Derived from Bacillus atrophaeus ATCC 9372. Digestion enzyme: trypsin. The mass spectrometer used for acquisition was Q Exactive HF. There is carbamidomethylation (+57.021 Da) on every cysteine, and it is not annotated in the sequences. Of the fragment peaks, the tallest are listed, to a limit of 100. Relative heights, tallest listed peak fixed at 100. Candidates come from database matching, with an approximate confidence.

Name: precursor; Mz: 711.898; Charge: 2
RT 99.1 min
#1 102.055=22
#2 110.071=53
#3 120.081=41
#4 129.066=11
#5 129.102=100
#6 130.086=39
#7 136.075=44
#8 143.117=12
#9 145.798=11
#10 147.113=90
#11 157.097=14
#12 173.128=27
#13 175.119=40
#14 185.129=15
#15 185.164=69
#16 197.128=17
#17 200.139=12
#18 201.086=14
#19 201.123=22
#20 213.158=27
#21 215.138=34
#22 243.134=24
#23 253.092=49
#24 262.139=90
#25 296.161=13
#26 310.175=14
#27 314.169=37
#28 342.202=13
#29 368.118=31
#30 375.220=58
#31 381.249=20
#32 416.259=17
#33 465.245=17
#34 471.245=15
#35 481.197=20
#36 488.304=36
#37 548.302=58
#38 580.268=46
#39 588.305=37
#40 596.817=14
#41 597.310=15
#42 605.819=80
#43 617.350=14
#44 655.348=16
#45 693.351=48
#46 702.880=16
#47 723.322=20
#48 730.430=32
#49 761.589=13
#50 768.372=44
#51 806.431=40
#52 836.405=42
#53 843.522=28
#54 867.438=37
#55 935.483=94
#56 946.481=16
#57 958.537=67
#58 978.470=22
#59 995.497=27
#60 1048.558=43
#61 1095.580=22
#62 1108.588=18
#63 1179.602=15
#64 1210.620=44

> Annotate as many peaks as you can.
ion	m/z
imm. E	102.06
imm. H	110.07
y1-H2O	129.10
y1-NH3	130.09
y1	147.11
a2	185.16
b2	213.16
IE-CO internal	215.14
IE internal	243.13
DH internal	253.09
y2	262.14
b3-H2O	310.18
DII internal	342.20
DHD internal	368.12
y3	375.22
b4	465.25
DIIE internal	471.25
DHDI internal	481.20
y4	488.30
y9²⁺	548.30
b5	580.27
y10-H2O²⁺	596.82
y10-NH3²⁺	597.31
y10²⁺	605.82
y5	617.35
y11²⁺	655.35
b6	693.35
prec-H2O²⁺	702.88
y6	730.43
b7	806.43
y7	843.52
b8	935.48
y8	958.54
b9	1048.56
y9	1095.58
y10	1210.62

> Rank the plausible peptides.
LVDHDIIEILDK (almost certain, 99%)

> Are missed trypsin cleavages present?
No.